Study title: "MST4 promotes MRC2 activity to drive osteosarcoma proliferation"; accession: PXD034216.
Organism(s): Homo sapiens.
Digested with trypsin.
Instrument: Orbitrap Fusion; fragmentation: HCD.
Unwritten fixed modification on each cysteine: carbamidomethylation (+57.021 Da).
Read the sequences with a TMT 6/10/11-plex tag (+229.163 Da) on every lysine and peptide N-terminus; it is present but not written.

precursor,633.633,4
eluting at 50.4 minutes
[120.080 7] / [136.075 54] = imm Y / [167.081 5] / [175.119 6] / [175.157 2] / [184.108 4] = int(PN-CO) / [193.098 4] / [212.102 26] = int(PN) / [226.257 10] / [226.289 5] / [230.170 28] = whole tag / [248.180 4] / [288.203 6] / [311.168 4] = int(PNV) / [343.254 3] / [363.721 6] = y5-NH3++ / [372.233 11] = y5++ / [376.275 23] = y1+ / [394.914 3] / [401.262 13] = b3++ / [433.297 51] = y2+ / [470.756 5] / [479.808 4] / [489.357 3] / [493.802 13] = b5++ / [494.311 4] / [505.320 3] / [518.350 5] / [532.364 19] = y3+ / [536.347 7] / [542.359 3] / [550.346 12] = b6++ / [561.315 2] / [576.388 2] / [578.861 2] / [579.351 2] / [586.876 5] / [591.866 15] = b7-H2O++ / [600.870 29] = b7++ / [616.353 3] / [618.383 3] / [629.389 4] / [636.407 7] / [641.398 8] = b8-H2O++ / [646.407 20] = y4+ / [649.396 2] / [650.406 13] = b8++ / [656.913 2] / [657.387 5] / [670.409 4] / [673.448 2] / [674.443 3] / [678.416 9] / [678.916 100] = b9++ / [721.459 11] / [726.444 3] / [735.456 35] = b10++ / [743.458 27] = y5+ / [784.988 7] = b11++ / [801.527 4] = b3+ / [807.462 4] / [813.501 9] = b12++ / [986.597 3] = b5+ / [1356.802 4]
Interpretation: VKDGQLTVGLVGYPNVGK (near certain)
Modified residues: only the fixed ones
Explained intensity: 76%
Protein's organism: Homo sapiens